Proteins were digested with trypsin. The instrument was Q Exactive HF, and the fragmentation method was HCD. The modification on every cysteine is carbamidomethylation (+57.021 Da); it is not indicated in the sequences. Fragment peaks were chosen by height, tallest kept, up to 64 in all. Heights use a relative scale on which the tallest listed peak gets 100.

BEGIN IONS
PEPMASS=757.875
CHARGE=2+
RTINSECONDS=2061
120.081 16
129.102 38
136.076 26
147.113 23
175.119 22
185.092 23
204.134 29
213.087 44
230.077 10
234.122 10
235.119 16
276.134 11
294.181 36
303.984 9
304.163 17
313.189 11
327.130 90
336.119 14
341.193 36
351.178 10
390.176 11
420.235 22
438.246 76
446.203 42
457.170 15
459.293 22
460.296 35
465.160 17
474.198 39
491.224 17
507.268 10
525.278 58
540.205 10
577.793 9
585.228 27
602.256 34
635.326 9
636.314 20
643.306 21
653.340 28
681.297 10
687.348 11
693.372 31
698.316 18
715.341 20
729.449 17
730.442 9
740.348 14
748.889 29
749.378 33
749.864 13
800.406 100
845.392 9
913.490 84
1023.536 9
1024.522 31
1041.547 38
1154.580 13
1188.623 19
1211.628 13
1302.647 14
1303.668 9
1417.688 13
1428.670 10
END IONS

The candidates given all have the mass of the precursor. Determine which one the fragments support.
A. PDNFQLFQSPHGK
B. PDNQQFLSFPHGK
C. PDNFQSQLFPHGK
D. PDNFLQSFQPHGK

A, that is, PDNFQLFQSPHGK. Matched b and y ions by option: 17 for A, 9 for B, 13 for C and 13 for D.

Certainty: high
Peak annotations: 147.113 is y1 +K, 204.134 is y2 +G, 341.193 is y3 +H, 438.246 is y4 +P, 525.278 is y5 +S, 653.340 is y6 +Q, 800.406 is y7 +F, 913.490 is y8 +L, 1041.547 is y9 +Q, 1188.623 is y10 +F, 1302.647 is y11 +N, 1417.688 is y12 +D, 213.087 is b2 +PD, 327.130 is b3 +N, 474.198 is b4 +F, 602.256 is b5 +Q, 715.341 is b6 +L, 129.102 is y1-H2O, 420.235 is y4-H2O, 507.268 is y5-H2O, 635.326 is y6-H2O, 636.314 is y6-NH3, 1023.536 is y9-H2O, 1024.522 is y9-NH3, 457.170 is b4-NH3, 585.228 is b5-NH3, 698.316 is b6-NH3, 185.092 is a2, 446.203 is a4, 687.348 is a6, 230.077 is int(DN), 235.119 is int(PH), 276.134 is int(FQ), 390.176 is int(NFQ), 120.081 is imm(F)